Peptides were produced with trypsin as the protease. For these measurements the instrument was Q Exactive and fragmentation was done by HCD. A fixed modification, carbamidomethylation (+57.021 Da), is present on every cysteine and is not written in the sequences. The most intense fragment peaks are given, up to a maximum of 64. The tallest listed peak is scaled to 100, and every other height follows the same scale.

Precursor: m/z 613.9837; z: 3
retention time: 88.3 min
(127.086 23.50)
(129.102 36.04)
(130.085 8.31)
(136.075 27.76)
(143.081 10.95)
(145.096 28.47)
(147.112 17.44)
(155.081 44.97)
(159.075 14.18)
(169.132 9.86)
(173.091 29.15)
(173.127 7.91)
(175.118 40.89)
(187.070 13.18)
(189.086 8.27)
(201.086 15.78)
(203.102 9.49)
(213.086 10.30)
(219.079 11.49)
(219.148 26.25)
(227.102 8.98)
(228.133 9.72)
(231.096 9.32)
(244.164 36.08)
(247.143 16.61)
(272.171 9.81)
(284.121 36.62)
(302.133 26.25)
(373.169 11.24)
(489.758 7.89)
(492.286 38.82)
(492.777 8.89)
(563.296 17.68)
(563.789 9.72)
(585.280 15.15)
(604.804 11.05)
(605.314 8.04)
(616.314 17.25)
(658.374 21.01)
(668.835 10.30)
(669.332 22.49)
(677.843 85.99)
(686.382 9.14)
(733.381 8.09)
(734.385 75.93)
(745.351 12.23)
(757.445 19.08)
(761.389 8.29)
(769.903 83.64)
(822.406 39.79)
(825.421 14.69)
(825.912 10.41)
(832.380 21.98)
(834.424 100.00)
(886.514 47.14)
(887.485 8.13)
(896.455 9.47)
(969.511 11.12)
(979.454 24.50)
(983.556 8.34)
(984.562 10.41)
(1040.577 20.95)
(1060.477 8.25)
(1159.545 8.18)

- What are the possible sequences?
  - ATEALQTFRPAASSSFR	secure

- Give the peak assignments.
  143.081 = int AA, 145.096 = a2, 155.081 = b2-H2O, 159.075 = int AS, 173.091 = b2, 175.118 = y1, 201.086 = int EA, 203.102 = int TE-CO, 213.086 = int TE-H2O, 231.096 = int TE, 284.121 = b3-H2O, 302.133 = b3, 373.169 = b4, 489.758 = y9++, 563.296 = y10++, 604.804 = y11-H2O++, 668.835 = y12-H2O++, 669.332 = y12-NH3++, 677.843 = y12++, 734.385 = y13++, 761.389 = y14-NH3++, 769.903 = y14++, 822.406 = y8, 825.421 = y15-H2O++, 825.912 = y15-NH3++, 834.424 = y15++

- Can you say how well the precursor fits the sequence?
  From the calculated m/z, 613.9831, an error of +1.0 ppm follows.

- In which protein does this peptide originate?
  Tripartite motif-containing protein 46 (Trim46, Q7TNM2), residues 392 to 408.

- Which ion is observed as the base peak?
  m/z: 834.424 | Ion: y15++ | Description: the last 15 residues (EALQTFRPAASSSFR), charge 2+